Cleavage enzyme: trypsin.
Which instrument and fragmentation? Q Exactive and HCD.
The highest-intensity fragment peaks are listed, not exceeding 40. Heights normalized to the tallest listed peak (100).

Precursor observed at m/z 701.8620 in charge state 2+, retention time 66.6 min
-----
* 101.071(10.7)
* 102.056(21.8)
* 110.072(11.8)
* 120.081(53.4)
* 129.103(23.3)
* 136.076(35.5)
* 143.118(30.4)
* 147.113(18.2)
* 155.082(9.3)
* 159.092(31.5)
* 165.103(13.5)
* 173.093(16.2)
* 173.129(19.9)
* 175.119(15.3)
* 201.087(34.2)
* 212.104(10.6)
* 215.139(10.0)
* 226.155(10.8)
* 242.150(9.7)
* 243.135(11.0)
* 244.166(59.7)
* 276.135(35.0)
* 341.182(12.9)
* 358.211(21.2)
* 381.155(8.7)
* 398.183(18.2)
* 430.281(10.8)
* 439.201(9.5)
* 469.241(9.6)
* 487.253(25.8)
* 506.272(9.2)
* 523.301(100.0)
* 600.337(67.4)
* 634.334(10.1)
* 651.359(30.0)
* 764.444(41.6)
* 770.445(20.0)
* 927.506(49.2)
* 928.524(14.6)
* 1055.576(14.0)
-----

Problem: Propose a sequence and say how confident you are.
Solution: AEFQYLQPGPPR
Assignment confidence: firm

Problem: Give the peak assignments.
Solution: 523.301 (y5); 120.081 (immonium F); 927.506 (y8); 764.444 (y7); 136.076 (immonium Y); 276.135 (internal-FQ); 201.087 (b2); 651.359 (y6); 102.056 (immonium E); 173.093 (a2); 175.119 (y1); 1055.576 (y9); 101.071 (immonium Q); 634.334 (y6-17); 242.150 (internal-LQ); 439.201 (internal-FQY); 155.082 (internal-PG); 506.272 (y5-17)

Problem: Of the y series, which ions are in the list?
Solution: y1, y5, y6, y7, y8 and y9.